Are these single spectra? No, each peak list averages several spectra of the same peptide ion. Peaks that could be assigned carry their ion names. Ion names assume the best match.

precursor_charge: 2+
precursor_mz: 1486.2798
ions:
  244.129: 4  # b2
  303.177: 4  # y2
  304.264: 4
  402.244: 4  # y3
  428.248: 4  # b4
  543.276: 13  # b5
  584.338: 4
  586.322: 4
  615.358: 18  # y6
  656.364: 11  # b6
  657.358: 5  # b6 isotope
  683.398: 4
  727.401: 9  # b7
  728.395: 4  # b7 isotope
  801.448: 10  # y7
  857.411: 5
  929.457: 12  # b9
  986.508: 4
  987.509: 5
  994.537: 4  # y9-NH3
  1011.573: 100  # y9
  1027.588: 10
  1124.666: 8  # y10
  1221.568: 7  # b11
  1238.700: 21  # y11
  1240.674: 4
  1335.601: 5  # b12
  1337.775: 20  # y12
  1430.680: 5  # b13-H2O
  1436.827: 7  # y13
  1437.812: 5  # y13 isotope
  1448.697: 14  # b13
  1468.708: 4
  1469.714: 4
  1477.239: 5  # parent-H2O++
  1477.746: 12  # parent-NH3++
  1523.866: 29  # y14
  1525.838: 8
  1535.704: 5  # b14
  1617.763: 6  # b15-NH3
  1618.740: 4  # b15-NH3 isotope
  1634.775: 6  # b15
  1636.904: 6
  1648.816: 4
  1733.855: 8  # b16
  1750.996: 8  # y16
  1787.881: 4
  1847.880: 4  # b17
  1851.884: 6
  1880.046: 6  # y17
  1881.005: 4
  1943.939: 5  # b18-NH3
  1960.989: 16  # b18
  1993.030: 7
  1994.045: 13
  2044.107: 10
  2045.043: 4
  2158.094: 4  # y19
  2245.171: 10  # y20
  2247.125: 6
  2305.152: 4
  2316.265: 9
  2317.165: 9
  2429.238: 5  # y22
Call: KDALDIASDYENISVVNIPLWGGVVQR
Probability correct: 99%
PTMs: none
Calculated monoisotopic mass: 2970.5451 Da
Share of listed intensity explained: 75%
Cleavages seen: 20 of 26
Species: Escherichia coli

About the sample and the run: Material from Escherichia coli was analysed. The experiment used HCD for fragmentation.